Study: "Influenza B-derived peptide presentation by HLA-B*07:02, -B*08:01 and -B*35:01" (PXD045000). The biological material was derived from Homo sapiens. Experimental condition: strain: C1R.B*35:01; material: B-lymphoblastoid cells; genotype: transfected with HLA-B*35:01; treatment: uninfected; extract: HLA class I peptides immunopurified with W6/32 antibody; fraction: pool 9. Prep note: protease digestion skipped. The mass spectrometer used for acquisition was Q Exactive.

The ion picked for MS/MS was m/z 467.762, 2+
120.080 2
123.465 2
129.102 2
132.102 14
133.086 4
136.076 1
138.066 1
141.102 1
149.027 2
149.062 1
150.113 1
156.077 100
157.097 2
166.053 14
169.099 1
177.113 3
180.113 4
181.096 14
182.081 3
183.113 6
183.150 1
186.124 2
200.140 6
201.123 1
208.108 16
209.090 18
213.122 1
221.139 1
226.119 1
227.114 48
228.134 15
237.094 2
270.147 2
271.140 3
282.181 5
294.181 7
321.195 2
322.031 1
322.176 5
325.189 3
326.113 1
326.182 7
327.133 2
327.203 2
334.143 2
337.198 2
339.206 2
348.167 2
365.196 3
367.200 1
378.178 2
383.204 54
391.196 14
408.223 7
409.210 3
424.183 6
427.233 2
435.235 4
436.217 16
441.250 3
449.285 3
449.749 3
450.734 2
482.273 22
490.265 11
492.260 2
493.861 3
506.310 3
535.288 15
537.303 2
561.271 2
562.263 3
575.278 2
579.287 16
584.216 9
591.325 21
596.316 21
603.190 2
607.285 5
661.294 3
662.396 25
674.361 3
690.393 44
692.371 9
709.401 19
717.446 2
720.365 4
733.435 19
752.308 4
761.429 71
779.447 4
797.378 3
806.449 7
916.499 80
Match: QPLNVGVAH (prob. 99%)
Modifications: none; Calculated monoisotopic mass: 933.5032 Da; Intensity explained: 62%; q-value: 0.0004; Order taken from the database: none
Explained peaks: 156.077: y1 +H, 227.114: y2 +A, 326.182: y3 +V, 383.204: y4 +G, 482.273: y5 +V, 596.316: y6 +N, 709.401: y7 +L, 806.449: y8 +P, 226.119: b2 +QP, 339.206: b3 +L, 779.447: b8, 138.066: y1-18, 365.196: y4-18, 579.287: y6-17, 692.371: y7-17, 208.108: b2-18, 209.090: b2-17, 321.195: b3-18, 322.176: b3-17, 435.235: b4-18, 436.217: b4-17, 535.288: b5-17, 591.325: b6-18, 690.393: b7-18, 761.429: b8-18, 129.102: internal VG-28, 157.097: internal VG, 200.140: internal LN-28, 228.134: internal LN, 271.140: internal NVG, 325.189: internal PLN, 327.203: internal LNV